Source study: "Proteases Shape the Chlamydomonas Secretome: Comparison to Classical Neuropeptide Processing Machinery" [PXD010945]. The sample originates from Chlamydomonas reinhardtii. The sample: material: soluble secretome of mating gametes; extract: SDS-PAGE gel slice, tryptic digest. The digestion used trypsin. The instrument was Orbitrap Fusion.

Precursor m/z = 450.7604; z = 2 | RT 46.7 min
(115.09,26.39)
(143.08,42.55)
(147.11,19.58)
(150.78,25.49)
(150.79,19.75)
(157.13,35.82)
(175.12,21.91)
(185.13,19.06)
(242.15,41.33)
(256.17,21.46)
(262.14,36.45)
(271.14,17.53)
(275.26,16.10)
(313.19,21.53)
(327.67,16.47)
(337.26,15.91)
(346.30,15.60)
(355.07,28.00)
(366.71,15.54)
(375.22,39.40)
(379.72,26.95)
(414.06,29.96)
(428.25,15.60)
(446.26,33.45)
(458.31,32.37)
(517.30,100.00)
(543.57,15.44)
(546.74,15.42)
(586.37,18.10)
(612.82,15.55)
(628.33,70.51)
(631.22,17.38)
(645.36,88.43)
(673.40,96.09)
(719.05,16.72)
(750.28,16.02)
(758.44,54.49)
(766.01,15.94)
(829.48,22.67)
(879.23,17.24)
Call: AALQAALDK (0.99)
Modifications: none; Bond coverage: 8 of 8; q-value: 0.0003; Protein: SUMO-activating enzyme subunit (CHLRE_06g296983v5, A0A2K3DQP2); Residues: 330-338; Stretches of unproven order: none
Peaks accounted for: 147.11 is y1 | 262.14 is y2 | 375.22 is y3 | 446.26 is y4 | 517.30 is y5 | 645.36 is y6 | 758.44 is y7 | 379.72 is y7²⁺ | 829.48 is y8 | 143.08 is b2 | 256.17 is b3 | 428.25 is y4-H2O | 628.33 is y6-NH3 | 115.09 is a2 | 157.13 is internal AL-CO | 185.13 is internal AL | 242.15 is internal LQ | 271.14 is internal QAA | 313.19 is internal ALQ